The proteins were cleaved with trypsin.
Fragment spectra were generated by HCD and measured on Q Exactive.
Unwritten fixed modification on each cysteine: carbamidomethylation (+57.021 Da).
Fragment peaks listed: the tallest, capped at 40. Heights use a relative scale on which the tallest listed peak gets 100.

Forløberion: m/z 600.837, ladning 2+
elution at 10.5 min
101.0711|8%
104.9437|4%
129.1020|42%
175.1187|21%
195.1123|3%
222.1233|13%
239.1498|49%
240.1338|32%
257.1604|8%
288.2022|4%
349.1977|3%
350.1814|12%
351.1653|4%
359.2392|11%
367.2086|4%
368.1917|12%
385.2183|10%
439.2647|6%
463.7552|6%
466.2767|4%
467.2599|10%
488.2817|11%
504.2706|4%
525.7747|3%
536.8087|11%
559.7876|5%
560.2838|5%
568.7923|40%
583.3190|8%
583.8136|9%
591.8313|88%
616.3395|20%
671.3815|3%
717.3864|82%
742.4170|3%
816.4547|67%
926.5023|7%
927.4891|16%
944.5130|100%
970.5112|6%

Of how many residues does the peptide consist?
It contains 10 residues.

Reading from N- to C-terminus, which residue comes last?
It is arginine (R).

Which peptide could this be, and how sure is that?
- QKQVTQEAIR, confident

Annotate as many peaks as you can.
175.1187	y1
288.2022	y2
359.2392	y3
488.2817	y4
616.3395	y5
717.3864	y6
816.4547	y7
944.5130	y8
536.8087	y9^2
257.1604	b2
385.2183	b3
926.5023	y8-H2O
927.4891	y8-NH3
463.7552	y8-H2O^2
239.1498	b2-H2O
240.1338	b2-NH3
367.2086	b3-H2O
368.1917	b3-NH3
466.2767	b4-H2O
467.2599	b4-NH3
101.0711	a1
591.8313	prec-H2O^2

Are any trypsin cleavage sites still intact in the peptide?
1 skipped, after K2.

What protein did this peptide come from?
Titin (TTN, Q8WZ42), residues 547 to 556.

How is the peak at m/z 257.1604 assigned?
For m/z 257.1604, the assignment is b2: the first 2 residues (QK), charge 1+.